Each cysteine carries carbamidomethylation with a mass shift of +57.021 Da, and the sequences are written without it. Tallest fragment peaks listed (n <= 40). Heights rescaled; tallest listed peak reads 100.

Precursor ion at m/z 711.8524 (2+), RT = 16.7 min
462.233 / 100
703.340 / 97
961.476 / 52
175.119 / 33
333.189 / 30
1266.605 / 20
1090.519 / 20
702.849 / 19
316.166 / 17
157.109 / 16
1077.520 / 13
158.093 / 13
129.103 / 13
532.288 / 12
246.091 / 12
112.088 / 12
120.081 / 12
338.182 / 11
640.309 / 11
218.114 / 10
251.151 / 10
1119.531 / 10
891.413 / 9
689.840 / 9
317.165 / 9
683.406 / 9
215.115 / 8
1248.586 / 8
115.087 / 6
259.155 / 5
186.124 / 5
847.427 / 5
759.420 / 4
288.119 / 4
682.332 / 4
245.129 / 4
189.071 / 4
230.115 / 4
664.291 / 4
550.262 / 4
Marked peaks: y1 175.119; y3 333.189; y4 462.233; y6 664.291; y8 891.413; y10 1119.531; y11 1266.605; b4 532.288; b6 759.420; b8 961.476; b9 1090.519; b11 1248.586; y1-H2O 157.109; y1-NH3 158.093; y2-NH3 215.115; y3-NH3 316.166; prec-H2O++ 702.849; prec-NH3++ 703.340; ETG internal 288.119; immonium R-NH3 112.088; immonium F 120.081
Top hit: RFVENISDETGR, probability 0.99
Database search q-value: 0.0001 | Organism: Myxococcus xanthus

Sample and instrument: Sample source (organism): Myxococcus xanthus DK 1622. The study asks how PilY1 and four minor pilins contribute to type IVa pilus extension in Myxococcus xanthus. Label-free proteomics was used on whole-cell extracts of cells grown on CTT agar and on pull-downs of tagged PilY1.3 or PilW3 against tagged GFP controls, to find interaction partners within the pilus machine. Sample conditions: strain: DK1622 derivative. The digestion used trypsin. Acquisition instrument: Q Exactive.